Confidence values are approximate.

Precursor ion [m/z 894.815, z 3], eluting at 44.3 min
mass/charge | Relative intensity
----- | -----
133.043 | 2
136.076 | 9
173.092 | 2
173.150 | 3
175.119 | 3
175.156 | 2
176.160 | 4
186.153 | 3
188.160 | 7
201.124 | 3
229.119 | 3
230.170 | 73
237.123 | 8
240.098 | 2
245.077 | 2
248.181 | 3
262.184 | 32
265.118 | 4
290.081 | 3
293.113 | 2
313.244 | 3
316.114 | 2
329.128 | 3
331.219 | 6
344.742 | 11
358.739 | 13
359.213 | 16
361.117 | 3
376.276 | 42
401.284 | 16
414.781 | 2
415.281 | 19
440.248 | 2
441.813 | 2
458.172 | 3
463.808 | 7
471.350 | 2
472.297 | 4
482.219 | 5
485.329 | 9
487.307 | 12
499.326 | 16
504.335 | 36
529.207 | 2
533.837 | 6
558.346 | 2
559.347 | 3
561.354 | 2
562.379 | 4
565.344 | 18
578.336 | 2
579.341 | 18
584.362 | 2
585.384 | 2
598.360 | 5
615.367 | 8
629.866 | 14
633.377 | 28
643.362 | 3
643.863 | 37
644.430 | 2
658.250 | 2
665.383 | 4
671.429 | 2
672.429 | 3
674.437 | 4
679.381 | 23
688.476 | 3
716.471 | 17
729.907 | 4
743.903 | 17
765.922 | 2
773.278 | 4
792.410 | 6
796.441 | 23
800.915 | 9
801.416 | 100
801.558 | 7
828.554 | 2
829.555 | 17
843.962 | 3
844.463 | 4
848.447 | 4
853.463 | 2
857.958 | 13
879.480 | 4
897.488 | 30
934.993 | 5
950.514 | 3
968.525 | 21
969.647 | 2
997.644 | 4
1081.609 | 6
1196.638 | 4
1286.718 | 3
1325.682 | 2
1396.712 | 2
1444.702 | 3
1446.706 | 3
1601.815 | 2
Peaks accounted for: 376.276: y1, 504.335: y2, 633.377: y3, 796.441: y4, 897.488: y5, 968.525: y6, 1081.609: y7, 1196.638: y8, 1325.682: y9, 1396.712: y10, 359.213: b1, 716.471: b2, 358.739: b2^2+, 829.555: b3, 415.281: b3^2+, 463.808: b4^2+, 997.644: b5, 499.326: b5^2+, 579.341: b6^2+, 1286.718: b7, 643.863: b7^2+, 679.381: b8^2+, 743.903: b9^2+, 1601.815: b10, 801.416: b10^2+, 857.958: b11^2+, 487.307: y2-NH3, 615.367: y3-H2O, 879.480: y5-H2O, 950.514: y6-H2O, 792.410: b10-H2O^2+, 934.993: b13-H2O^2+, 331.219: a1, 688.476: a2, 801.558: a3, 969.647: a5, 173.092: int. AT, 201.124: int. DL-CO, 229.119: int. DL, 237.123: int. TY-CO, 245.077: int. ED, 265.118: int. TY, 290.081: int. C(+57.02)E, 293.113: int. YE, 316.114: int. AED, 329.128: int. PAC(+57.02), 361.117: int. AC(+57.02)E, 458.172: int. PAC(+57.02)E, 471.350: int. K(+229.16)L, 529.207: int. PAC(+57.02)EA, 658.250: int. PAC(+57.02)EAE, 133.043: imm C(cam), 136.076: imm Y, 230.170: intact tag
Top candidate: (+229.16)-EK(+229.16)LPAC(+57.02)EAEDLATYEQK(+229.16) [confident]
Bonds covered: 16 of 16; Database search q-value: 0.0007; Organism: Mus musculus

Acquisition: Sample origin: Mus musculus. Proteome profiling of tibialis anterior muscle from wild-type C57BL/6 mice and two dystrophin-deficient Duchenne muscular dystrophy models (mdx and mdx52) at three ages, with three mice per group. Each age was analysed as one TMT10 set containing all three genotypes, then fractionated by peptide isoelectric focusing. The digestion used trypsin. Which instrument and fragmentation? Q Exactive and HCD.